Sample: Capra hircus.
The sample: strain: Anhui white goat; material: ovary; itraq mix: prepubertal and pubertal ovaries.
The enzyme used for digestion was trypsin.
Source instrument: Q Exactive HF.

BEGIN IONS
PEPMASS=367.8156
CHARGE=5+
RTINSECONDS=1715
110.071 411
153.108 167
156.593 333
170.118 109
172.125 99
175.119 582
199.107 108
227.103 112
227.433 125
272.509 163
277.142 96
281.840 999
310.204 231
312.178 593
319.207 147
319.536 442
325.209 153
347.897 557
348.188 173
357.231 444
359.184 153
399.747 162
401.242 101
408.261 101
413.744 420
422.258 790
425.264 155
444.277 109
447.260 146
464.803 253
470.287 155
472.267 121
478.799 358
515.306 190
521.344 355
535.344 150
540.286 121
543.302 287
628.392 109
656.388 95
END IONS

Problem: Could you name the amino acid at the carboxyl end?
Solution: Arginine (R).

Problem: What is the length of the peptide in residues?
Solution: It has 12 residues.

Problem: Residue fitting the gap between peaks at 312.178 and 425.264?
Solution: The peaks are 113.086 apart, matching leucine or isoleucine (L/I) with residue mass 113.084.

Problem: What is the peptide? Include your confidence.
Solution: [+304.2054]-RRPELIPEDLHR
Chance of being right: 99%

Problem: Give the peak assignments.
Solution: [(175.12, "y1"), (312.18, "y2"), (156.59, "y2++"), (425.26, "y3"), (540.29, "y4"), (422.26, "b4++"), (281.84, "b4+++"), (478.80, "b5++"), (319.54, "b5+++"), (535.34, "b6++"), (357.23, "b6+++"), (413.74, "b4-NH3++"), (470.29, "b5-NH3++"), (199.11, "int. PE-CO"), (227.10, "int. PE"), (110.07, "H immonium")]

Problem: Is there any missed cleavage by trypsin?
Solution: 1, located after R1.

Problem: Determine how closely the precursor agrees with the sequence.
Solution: Computed m/z 367.8169, giving -3.5 ppm error.

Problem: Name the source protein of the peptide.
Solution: Rho guanine nucleotide exchange factor 12 (A0A8C2PDG7), residues 451 to 462; the same sequence is also encoded elsewhere (other genes: 2).

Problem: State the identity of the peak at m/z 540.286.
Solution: The peak at m/z 540.286 is the ion y4, which here means the last 4 residues (DLHR), charge 1+.